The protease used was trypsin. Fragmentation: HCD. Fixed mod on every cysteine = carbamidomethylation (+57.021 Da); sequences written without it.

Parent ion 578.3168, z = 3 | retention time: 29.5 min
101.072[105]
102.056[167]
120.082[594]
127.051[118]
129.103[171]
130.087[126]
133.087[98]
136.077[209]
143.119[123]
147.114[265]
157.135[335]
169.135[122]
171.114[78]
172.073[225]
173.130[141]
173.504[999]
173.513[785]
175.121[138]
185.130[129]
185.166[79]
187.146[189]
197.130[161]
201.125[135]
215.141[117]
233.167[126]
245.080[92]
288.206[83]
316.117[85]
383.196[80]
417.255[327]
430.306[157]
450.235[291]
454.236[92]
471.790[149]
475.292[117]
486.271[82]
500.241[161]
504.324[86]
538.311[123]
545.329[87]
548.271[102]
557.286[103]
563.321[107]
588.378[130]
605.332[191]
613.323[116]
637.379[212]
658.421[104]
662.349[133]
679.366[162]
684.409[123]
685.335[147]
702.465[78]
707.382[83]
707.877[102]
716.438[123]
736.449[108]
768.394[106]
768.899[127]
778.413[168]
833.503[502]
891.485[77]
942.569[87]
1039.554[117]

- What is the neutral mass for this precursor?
  It is 1731.929 Da, since (m/z − 1.00728) × 3 gives that value.

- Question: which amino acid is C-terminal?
  Lysine, K.

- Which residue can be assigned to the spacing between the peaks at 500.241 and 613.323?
  Gap: 113.082 | Match: leucine or isoleucine (L/I) | Residue mass: 113.084

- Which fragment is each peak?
  147.114  y1 +K
538.311  y4 +LFM
637.379  y5 +V
736.449  y6 +V
833.503  y7 +P
417.255  y7^2
185.130  b2 +AI
500.241  b5 +EDA
613.323  b6 +I
129.103  y1-H2O
130.087  y1-NH3
157.135  a2
316.117  int. EDA
102.056  E immonium
120.082  F immonium

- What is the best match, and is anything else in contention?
  1. AIEDAIESAPVVLFMK: 0.99

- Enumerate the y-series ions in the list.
  y1, y4, y5, y6 and y7.

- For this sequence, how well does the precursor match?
  By calculation the m/z is 578.3112, which means an error of +9.7 ppm.